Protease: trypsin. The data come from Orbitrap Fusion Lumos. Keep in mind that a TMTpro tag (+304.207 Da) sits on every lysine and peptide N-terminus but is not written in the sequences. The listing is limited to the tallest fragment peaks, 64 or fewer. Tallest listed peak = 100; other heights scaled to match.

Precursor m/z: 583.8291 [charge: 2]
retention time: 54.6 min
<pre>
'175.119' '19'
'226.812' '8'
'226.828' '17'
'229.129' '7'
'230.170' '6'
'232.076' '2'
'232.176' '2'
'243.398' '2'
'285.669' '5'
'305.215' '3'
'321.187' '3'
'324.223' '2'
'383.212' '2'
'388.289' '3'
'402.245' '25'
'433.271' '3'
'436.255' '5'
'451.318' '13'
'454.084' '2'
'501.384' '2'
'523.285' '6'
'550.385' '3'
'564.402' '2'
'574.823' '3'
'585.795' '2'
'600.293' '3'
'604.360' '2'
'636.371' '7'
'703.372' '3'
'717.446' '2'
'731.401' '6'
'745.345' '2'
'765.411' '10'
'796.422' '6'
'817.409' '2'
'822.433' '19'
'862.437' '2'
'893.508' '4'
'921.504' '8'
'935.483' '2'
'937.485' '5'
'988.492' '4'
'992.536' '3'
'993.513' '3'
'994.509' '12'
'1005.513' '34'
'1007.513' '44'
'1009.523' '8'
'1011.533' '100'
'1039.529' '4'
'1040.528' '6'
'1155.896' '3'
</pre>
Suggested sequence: MSLEGVAR
How sure: 99%
Precursor error: -1.1 ppm | Intensity explained: 28% | Measured neutral mass: 1165.644 Da
Explained peaks: 175.119 (y1), 229.129 (y2-17), 305.215 (tag ion), 402.245 (y4), 436.255 (b1), 523.285 (b2), 574.823 (precursor-18^2+), 636.371 (b3), 731.401 (y7), 765.411 (b4), 822.433 (b5), 893.508 (a6), 921.504 (b6), 992.536 (b7)